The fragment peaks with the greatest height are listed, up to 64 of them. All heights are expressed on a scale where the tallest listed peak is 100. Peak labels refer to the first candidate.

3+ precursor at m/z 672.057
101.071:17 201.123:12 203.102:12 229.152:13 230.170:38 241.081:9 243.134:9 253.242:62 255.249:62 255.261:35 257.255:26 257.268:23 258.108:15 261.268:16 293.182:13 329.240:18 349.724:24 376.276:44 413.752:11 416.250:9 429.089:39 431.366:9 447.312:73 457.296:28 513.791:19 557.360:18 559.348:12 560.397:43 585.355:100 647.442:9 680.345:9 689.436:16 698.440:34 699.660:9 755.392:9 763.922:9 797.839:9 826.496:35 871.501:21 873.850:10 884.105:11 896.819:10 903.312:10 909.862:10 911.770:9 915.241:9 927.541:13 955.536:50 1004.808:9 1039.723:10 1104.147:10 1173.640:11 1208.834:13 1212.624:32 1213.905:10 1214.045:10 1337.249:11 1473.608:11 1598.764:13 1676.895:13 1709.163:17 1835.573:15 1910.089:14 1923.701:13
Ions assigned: 101.071 [Q immonium] | 230.170 [tag ion] | 258.108 [internal AAD] | 329.240 [b1] | 376.276 [y1] | 447.312 [y2] | 457.296 [b2] | 557.360 [a3] | 560.397 [y3] | 585.355 [b3] | 689.436 [y4] | 698.440 [b4] | 826.496 [b5] | 927.541 [a6] | 955.536 [b6]
Candidate: [TMT6plex]-VQQLQEAADLELAK[TMT6plex] (confident)
PTMs: a TMT 6/10/11-plex tag on the N-terminus and a TMT 6/10/11-plex tag on K14
Elemental formula: C83[13C]8H154N20[15N]2O28
Theoretical neutral mass: 2013.1512 Da
Explained intensity: 41%
Bonds covered: 10 of 13
From protein: Eukaryotic translation initiation factor 3, subunit Jb (A0A3Q2D6P6)
Location: 89-102
Species: Cyprinodon variegatus
Observed mass: 2013.149 Da
Order not shown by the fragments: A7-L10

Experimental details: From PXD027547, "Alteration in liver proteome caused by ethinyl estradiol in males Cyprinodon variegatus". The analysed material came from Cyprinodon variegatus. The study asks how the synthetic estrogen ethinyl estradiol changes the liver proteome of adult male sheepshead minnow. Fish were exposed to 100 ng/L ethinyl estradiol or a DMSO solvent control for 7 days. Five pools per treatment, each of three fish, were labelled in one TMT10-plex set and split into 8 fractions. The digest was prepared with trypsin. The instrument was LTQ Orbitrap Elite.